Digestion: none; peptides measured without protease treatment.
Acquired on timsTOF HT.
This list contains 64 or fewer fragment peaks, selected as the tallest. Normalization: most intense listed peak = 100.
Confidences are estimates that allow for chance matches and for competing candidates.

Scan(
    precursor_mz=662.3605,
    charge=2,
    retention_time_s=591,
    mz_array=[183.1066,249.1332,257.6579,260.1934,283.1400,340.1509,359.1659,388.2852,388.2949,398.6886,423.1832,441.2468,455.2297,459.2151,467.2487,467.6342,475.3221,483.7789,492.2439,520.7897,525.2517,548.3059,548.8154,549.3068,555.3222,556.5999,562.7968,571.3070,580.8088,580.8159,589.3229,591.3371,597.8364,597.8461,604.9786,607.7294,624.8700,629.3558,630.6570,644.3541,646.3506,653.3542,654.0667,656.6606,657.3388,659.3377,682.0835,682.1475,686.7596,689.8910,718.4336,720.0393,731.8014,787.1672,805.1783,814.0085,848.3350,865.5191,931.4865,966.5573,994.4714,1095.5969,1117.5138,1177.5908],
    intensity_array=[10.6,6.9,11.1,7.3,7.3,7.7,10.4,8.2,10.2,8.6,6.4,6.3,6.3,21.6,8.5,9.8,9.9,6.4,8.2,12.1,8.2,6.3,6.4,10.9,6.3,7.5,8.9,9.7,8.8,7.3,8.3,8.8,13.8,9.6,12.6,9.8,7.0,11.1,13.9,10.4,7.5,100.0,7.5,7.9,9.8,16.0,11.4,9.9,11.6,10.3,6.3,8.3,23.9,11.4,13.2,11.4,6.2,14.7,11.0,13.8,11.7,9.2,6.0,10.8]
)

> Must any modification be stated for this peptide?
No, none to report.

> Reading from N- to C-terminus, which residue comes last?
Lysine, symbol K.

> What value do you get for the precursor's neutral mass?
The neutral mass is 1322.706 Da, from (m/z − 1.00728) × 2.

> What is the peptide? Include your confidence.
EVETFDKSKLK
Conf.: confident
Next best: none close

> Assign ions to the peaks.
{"y2": 260.19, "y3": 388.29, "y4": 475.32, "y6": 718.43, "y7": 865.52, "y8": 966.56, "y8 2+": 483.78, "y9": 1095.60, "y9 2+": 548.31, "y10 2+": 597.84, "b4": 459.22, "b10": 1177.59, "y10-NH3 2+": 589.32, "b3-H2O": 340.15, "parent-H2O 2+": 653.35, "int(TFDK)": 492.24}

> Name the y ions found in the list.
y2, y3, y4, y6, y7, y8, y9 and y10.